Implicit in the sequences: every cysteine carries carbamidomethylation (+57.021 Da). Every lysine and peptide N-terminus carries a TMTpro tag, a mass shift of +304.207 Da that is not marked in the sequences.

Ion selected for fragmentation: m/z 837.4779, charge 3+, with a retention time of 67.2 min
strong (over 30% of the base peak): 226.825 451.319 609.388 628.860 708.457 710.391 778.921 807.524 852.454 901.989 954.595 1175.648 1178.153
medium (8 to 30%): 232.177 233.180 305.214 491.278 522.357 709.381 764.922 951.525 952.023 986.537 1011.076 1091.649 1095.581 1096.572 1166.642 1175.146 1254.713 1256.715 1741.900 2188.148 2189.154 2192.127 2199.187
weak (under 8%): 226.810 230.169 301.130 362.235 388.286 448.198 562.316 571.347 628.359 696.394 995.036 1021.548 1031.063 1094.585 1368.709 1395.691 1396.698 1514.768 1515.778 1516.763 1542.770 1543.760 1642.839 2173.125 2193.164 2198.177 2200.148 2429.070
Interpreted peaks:
451.319 y1
522.357 y2
609.388 y3
708.457 y4
807.524 y5
954.595 y6
1091.649 y7
1254.713 y8
362.235 b1
491.278 b2
562.316 b3
709.381 b4
571.347 b5++
1256.715 b6
628.860 b6++
710.391 b7++
778.921 b8++
852.454 b9++
901.989 b10++
951.525 b11++
995.036 b12++
1021.548 b13-H2O++
301.130 YH internal
448.198 YHF internal
305.214 tag ion
952.023 b11++ M+1
Proposed sequence: GEAFKDYHFVVSAK (confident)
PTMs: only the fixed ones
Theoretical neutral mass: 2509.4151 Da
Precursor mass error: -1.3 ppm
Bonds covered: 13 of 13
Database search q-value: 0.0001
From protein: Uncharacterized protein (Bd2211, Q6ML12)
Taxon: Bdellovibrio bacteriovorus
Observed mass: 2509.412 Da

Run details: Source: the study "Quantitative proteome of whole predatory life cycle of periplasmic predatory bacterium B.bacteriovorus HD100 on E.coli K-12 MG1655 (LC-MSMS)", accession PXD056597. The sample was obtained from Bdellovibrio bacteriovorus HD100. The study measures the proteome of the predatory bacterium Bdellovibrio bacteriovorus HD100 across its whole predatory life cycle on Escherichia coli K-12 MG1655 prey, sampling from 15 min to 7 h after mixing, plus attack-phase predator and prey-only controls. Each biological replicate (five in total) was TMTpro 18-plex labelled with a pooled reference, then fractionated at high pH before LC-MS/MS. Peptides were produced with trypsin as the protease. Analysis was carried out on Orbitrap Fusion Lumos.